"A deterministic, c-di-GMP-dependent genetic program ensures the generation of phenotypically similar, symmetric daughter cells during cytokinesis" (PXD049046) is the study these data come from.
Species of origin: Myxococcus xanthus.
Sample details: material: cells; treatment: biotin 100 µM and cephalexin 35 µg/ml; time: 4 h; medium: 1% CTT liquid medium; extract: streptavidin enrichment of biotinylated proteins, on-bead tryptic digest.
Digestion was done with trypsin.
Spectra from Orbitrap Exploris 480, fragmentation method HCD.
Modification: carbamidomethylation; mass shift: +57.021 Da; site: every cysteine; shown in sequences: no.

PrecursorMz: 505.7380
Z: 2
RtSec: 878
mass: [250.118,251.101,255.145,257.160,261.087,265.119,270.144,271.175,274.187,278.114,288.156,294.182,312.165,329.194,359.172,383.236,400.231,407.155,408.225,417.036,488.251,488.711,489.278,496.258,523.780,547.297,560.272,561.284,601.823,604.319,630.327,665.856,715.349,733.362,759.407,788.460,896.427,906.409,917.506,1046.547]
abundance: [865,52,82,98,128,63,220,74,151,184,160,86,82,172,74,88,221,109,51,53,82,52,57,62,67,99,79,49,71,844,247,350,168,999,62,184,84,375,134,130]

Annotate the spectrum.
329.194 → y3
400.231 → y4
547.297 → y5
604.319 → y6
733.362 → y7
896.427 → y8
278.114 → b2
407.155 → b3
255.145 → y2-NH3
312.165 → y3-NH3
715.349 → y7-H2O
261.087 → b2-NH3
250.118 → a2

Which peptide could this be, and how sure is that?
#1 NYEGFAGPR: 99%